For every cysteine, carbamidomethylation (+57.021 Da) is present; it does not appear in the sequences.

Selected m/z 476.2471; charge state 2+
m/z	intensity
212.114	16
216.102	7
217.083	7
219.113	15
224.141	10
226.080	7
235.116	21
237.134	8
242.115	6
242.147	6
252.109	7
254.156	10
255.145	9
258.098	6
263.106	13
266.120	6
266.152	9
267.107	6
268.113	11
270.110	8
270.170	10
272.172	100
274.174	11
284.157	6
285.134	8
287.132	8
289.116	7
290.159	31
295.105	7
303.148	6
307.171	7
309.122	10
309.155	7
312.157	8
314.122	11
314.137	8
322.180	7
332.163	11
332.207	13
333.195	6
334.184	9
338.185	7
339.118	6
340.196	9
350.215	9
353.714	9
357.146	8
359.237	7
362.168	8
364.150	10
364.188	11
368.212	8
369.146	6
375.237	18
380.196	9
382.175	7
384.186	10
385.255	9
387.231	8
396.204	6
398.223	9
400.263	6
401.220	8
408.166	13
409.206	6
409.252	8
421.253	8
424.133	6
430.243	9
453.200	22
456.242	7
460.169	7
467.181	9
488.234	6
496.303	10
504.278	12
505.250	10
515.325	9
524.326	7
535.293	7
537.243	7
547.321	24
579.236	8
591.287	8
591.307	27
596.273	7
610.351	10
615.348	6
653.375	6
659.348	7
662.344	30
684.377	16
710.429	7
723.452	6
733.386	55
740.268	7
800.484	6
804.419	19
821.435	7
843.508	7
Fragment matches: 733.386: y7 | 662.344: y6 | 591.307: y5 | 804.419: y8 | 375.237: y3 | 219.113: b2 | 504.278: y4
Call: FAAASESLR
Assignment confidence: 0.99
PTMs: none | Monoisotopic mass: 950.4821 Da | Mass error: -2.6 ppm | Intensity explained: 16% | Observed mass: 950.480 Da

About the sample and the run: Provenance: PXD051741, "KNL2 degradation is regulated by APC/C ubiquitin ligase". Sampled organism(s): Arabidopsis thaliana. The sample: extract: IgG bead affinity purification, in-gel tryptic digest. The peptides come from proteins digested with trypsin. Instrument: maXis.